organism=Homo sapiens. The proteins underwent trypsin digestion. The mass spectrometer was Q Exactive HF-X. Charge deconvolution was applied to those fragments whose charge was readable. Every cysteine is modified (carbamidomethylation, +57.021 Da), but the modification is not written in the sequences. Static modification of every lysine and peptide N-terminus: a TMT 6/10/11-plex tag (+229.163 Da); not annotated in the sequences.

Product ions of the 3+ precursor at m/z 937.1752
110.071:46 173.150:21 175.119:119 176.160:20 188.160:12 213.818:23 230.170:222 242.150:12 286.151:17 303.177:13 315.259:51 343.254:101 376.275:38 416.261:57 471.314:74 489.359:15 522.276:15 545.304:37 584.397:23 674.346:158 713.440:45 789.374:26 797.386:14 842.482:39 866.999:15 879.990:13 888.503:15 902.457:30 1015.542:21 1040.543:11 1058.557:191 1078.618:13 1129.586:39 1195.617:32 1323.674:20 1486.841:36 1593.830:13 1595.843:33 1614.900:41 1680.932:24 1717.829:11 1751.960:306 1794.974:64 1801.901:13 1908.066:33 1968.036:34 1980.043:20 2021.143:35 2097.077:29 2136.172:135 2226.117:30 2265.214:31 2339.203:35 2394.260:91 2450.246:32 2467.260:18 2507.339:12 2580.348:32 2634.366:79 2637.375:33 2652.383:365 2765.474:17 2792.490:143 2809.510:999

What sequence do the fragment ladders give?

The precursor sits at m/z 937.1752 with charge 3+, so the neutral mass is 2808.504 Da.

Beginning at water plus a proton (19.018), read the y ions from the C-terminus:
y1 175.119: +156.101 = R
y2 303.177: +128.058 = Q
y3 416.261: +113.084 = L/I
y4 545.304: +129.043 = E
y5 674.346: +129.042 = E
y6 789.374: +115.028 = D
y7 902.457: +113.083 = L/I
y8 1015.542: +113.085 = L/I
y9 1129.586: +114.044 = N
y10 1486.841: +357.255 = K(+229.16)
y11 1614.900: +128.059 = Q
y12 1751.960: +137.060 = H
y14 1968.036: +216.076 = a mass that would fit D + T, or E + S
y15 2097.077: +129.041 = E
y16 2226.117: +129.040 = E
y17 2339.203: +113.086 = L/I
y18 2467.260: +128.057 = Q
MH+ minus the last y ion: 342.25 = L/I with the terminal +229.16

Take a proton (1.007) as the start and read the b series from the N-terminus:
b1 343.254: +342.247 = L/I with the terminal +229.16
b2 471.314: +128.060 = Q
b3 584.397: +113.083 = L/I
b4 713.440: +129.043 = E
b5 842.482: +129.042 = E
b7 1058.557: +216.075 = a mass that would fit D + T, or E + S
b8 1195.617: +137.060 = H
b9 1323.674: +128.057 = Q
b10 1680.932: +357.258 = K(+229.16)
b11 1794.974: +114.042 = N
b12 1908.066: +113.092 = L/I
b13 2021.143: +113.077 = L/I
b14 2136.172: +115.029 = D
b15 2265.214: +129.042 = E
b16 2394.260: +129.046 = E
b17 2507.339: +113.079 = L/I
Spacing between the final b ion and MH+ minus water: 284.16 = a mass that would fit Q + R

Partial sequence: LQLEE<216.075>HQKNLLDEELQR. I and L are not distinguished.

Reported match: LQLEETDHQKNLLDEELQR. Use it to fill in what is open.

TD weighs 216.075, for the gap of 216.075.
Total: 2808.502 Da calculated, 2808.504 Da from the precursor.

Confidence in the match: 99%
Peak labels:
y_1 175.12
y_2 303.18
y_3 416.26
y_4 545.30
y_5 674.35
y_6 789.37
y_7 902.46
y_8 1015.54
y_9 1129.59
y_10 1486.84
y_11 1614.90
y_12 1751.96
y_14 1968.04
y_15 2097.08
y_16 2226.12
y_17 2339.20
y_18 2467.26
b_1 343.25
b_2 471.31
b_3 584.40
b_4 713.44
b_5 842.48
b_7 1058.56
b_8 1195.62
b_9 1323.67
b_10 1680.93
b_11 1794.97
b_12 1908.07
b_13 2021.14
b_14 2136.17
b_15 2265.21
b_16 2394.26
b_17 2507.34
y_2-NH3 286.15
y_18-NH3 2450.25
b_7-H2O 1040.54
a_1 315.26
parent 2809.51
int(QL) 242.15
Imm-H 110.07
whole tag 230.17